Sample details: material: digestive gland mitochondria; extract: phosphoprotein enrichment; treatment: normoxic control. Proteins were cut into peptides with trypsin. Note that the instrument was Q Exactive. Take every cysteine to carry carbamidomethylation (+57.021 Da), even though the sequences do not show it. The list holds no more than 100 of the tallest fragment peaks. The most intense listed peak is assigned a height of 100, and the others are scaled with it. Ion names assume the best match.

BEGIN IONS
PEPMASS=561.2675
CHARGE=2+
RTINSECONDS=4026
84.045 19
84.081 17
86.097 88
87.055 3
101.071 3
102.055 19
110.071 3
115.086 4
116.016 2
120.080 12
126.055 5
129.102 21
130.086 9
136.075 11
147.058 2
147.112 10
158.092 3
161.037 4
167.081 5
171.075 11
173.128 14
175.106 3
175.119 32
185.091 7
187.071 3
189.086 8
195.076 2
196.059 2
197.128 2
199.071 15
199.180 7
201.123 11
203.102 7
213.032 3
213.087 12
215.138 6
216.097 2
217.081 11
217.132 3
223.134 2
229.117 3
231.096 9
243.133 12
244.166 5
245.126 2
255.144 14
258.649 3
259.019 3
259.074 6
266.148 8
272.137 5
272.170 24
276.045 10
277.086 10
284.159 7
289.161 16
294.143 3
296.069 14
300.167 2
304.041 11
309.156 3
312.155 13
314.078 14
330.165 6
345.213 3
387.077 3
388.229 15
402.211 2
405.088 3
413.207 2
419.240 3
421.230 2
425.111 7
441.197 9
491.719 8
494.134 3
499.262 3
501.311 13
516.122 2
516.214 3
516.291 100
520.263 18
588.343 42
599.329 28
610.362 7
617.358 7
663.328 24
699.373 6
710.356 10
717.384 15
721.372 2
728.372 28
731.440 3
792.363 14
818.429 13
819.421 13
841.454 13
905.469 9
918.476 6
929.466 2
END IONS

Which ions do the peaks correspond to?
y4 at 516.291 | imm. L/I at 86.097 | y1 at 175.119 | y6-64 at 728.372 | y5-64 at 599.329 | y2 at 272.170 | y5 at 663.328 | a1 at 102.055 | imm. E-18 at 84.045 | b2-18 at 199.071 | y2-17 at 255.144 | y6 at 792.363 | b3-18 at 312.155 | y7-64 at 841.454 | imm. F at 120.080 | b2 at 217.081 | b4-18 at 441.197 | a2 at 189.086 | b3 at 330.165 | y1-17 at 158.092 | y4-17 at 499.262 | y3 at 419.240 | y4(2+) at 258.649 | y3-17 at 402.211

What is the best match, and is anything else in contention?
ESLEM(ox)PFPR
Reliability: 0.99

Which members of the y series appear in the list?
y1, y2, y3, y4, y5 and y6.

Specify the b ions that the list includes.
b2 and b3.